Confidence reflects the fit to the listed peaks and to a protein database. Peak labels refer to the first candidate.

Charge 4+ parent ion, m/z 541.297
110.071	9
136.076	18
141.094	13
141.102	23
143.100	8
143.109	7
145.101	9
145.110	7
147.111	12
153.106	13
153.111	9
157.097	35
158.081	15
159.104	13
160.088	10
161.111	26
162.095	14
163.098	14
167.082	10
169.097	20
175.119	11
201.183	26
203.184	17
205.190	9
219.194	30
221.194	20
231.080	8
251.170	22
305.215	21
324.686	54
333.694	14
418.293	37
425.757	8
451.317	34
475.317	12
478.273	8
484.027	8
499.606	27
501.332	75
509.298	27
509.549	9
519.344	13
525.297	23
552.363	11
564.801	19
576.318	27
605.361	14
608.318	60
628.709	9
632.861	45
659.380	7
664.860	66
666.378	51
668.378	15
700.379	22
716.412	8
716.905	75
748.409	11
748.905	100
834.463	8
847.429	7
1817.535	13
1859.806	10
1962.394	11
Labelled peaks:
748.905: y11++
501.332: b2-H2O
716.905: y11-CH4SO++
664.860: y9++
608.318: y8++
666.378: b3
632.861: y9-CH4SO++
418.293: b1
576.318: y8-CH4SO++
499.606: y11+++
525.297: p-CH4SO++++
700.379: y10++
305.215: whole tag
564.801: y7++
668.378: y10-CH4SO++
519.344: b2
175.119: y1
834.463: b5
Top candidate: [+304.2054]-ITM[+15.9949]PALSSTM[+15.9949]K[+304.2054]EGR
Certainty: almost certain
Molecular formula: C77[13C]14H160N24[15N]2O29S2 | Share of listed intensity explained: 50% | Backbone bonds with an ion: 8 of 13 | Measured neutral mass: 2161.159 Da | Residues whose order the peaks leave open: S8-G13

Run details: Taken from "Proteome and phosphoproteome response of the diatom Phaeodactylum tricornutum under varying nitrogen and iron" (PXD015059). The material is from Phaeodactylum tricornutum. Sample details: material: cells; fraction: fraction 1. Acquisition was done on LTQ Orbitrap Velos.